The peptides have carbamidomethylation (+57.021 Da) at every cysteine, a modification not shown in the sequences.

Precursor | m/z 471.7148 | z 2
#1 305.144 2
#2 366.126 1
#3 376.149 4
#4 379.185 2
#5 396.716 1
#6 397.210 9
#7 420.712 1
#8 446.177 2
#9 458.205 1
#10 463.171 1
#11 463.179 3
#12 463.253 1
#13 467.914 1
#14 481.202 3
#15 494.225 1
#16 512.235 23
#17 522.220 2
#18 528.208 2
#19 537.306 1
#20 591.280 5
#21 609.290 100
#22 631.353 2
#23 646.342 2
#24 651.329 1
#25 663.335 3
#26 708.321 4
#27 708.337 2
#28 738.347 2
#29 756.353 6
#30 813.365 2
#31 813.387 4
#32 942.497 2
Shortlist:
#1 EGFPDYSK - 99%
Modifications: none
Formula: C43H59N9O15
Calculated mass: 941.4131 Da
Mass error: +2.1 ppm
Precursor neutral mass: 941.415 Da
Order taken from the database: Y6-K8
Assigned peaks: 397.210 y3 | 512.235 y4 | 609.290 y5 | 305.144 y5^2 | 756.353 y6 | 813.387 y7 | 494.225 y4-H2O | 591.280 y5-H2O | 738.347 y6-H2O | 528.208 b5-H2O | 376.149 internal-PDY | 463.179 internal-PDYS

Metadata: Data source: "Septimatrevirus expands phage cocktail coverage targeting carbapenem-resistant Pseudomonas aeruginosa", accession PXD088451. Septimatrevirus and Pbunavirus phages were isolated and characterized for host range against carbapenem-resistant Pseudomonas aeruginosa, cytotoxicity and cocktail stability. Proteomics was used to characterize a purified phage preparation (virion proteins); a single run is deposited. Proteins extracted in SDT buffer at 95°C, FASP digestion with trypsin, peptides extracted with formic acid/acetonitrile into PEG-preloaded vials; nanoLC (RSLC, 2-column, 108 min) DDA on timsTOF HT. Peptides were produced with trypsin as the protease. The mass spectrometer was timsTOF HT.